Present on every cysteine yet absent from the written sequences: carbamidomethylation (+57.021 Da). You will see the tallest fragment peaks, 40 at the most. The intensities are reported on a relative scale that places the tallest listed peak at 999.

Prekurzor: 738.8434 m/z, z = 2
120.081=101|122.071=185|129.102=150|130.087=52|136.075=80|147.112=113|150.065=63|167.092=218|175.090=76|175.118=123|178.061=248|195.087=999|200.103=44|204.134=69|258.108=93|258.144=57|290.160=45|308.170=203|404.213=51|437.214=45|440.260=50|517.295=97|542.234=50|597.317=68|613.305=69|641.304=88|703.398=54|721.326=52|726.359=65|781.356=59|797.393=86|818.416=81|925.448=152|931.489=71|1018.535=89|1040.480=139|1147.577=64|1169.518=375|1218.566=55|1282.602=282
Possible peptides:
1. GHIEDQAEQFFR, 99%
Modifications: none | Elemental formula: C65H93N19O21 | Intensity explained: 60% | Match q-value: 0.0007 | Protein's organism: Mus musculus | Termini: one end was not made by the enzyme | Residues the ladder does not order: G1-H2, Q9-F11
Assigned peaks: 195.087: b2; 1169.518: y9; 1282.602: y10; 167.092: a2; 308.170: b3; 925.448: y7; 1040.480: y8; 175.118: y1; 120.081: immonium F; 258.108: int. EQ; 797.393: y6; 597.317: y4; 726.359: y5; 290.160: b3-18; 437.214: b4; 200.103: int. QA

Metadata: The sample originates from Mus musculus. Sample details: material: male germ cells; fraction: fraction 1. Proteins were digested with trypsin. The measurements used Q Exactive HF as the mass spectrometer and HCD for fragmentation.